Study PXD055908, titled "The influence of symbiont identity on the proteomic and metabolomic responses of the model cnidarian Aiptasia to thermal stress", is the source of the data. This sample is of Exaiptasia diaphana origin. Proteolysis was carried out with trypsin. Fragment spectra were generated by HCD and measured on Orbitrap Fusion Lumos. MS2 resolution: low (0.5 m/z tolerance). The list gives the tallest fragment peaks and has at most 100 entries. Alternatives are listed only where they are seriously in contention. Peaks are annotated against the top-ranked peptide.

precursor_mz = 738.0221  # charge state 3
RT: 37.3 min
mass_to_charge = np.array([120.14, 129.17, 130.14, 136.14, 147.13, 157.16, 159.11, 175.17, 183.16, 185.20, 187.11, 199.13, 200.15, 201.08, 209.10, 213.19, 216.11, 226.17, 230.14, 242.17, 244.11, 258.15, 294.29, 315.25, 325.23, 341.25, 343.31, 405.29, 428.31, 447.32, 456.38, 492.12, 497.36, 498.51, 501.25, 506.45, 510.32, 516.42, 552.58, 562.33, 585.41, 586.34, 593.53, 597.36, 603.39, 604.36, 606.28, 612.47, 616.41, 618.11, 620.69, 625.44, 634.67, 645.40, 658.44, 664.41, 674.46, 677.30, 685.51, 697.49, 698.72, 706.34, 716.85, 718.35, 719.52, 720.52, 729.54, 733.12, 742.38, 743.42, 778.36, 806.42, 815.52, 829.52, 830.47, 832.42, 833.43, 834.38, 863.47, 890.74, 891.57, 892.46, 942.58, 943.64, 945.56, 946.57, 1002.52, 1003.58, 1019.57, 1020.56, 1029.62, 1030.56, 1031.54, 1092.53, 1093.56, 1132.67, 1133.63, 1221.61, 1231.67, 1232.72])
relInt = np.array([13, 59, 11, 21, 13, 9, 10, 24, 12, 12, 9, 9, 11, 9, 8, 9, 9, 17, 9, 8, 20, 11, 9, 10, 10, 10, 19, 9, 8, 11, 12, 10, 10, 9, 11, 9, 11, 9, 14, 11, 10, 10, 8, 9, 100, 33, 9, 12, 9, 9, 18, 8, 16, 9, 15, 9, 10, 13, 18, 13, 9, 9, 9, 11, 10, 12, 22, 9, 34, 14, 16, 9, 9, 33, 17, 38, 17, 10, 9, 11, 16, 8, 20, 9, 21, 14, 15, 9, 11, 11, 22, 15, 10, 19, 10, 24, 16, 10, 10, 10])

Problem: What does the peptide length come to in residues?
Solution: A total of 19 residues.

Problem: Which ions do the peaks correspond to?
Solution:
175.17: y1
405.29: y3
506.45: y4
603.39: y5
718.35: y6
832.42: y7
945.56: y8
1092.53: y9
1221.61: y10
200.15: b2
315.25: b3
501.25: b5
863.47: b8
1019.57: b18(2+)
157.16: y1-H2O
586.34: y5-NH3
183.16: b2-NH3
120.14: immonium F
136.14: immonium Y
604.36: y5 13C
833.43: y7 13C
946.57: y8 13C
1093.56: y9 13C

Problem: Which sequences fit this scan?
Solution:
  KADADKYAQEFINDPTTER [99%]

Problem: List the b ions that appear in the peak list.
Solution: b2, b3, b5, b8 and b18.

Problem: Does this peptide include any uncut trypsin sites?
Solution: 2 missed, following K1 and K6.

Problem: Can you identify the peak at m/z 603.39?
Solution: Identity of m/z 603.39: y5 - the last 5 residues (PTTER), charge 1+.